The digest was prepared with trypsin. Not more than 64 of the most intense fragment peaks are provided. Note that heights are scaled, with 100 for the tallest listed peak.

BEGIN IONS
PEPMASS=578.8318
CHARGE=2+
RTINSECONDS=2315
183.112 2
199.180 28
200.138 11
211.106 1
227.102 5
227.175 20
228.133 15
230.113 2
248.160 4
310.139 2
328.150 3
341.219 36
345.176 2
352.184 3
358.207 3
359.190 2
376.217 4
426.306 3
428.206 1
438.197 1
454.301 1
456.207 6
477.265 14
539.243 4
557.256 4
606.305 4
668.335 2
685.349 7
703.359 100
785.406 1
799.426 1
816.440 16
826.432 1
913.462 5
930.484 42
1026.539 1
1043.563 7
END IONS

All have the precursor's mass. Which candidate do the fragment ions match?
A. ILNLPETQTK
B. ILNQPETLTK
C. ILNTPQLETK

Candidate A.

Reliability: 0.99
Peak assignments:
a2	199.180
internal LN-CO	200.138
internal PE	227.102
b2	227.175
internal LN	228.133
internal TQ	230.113
y2	248.160
internal PET-H2O	310.139
internal PET	328.150
b3	341.219
y6++	352.184
y3-H2O	358.207
y3-NH3	359.190
y3	376.217
a4	426.306
b4	454.301
internal PETQ	456.207
y4	477.265
internal PETQT	557.256
y5	606.305
y6-H2O	685.349
y6	703.359
y7-NH3	799.426
y7	816.440
y8-NH3	913.462
y8	930.484
y9-NH3	1026.539
y9	1043.563